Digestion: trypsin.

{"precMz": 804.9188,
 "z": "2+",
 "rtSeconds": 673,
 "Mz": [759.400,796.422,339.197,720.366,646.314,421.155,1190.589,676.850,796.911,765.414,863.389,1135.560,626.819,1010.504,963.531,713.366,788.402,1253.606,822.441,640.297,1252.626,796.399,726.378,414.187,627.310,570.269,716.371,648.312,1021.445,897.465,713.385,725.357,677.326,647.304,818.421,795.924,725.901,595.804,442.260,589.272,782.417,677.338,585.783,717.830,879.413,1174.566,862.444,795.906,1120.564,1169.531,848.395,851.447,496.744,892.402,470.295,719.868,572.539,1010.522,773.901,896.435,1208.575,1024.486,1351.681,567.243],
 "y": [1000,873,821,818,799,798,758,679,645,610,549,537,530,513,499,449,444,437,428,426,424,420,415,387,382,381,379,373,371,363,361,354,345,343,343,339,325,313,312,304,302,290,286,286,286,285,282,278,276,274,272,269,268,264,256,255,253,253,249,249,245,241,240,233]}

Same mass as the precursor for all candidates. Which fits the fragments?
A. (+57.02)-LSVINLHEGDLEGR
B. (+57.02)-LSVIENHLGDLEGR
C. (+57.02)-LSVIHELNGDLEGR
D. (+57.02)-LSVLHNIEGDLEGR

Option B. In terms of matched b and y ions, the counts are 9 for A, 12 for B, 9 for C and 9 for D.

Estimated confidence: probable
Matched peaks: 759.400 (y7); 339.197 (b3-H2O); 646.314 (y6); 1135.560 (b10); 626.819 (y11++); 1010.504 (y9); 963.531 (b8); 1252.626 (y11); 796.399 (prec-NH3++); 570.269 (y10++); 713.385 (b6); 795.924 (prec-H2O++); 496.744 (y9-H2O++); 470.295 (b4); 719.868 (y13++); 1351.681 (y12)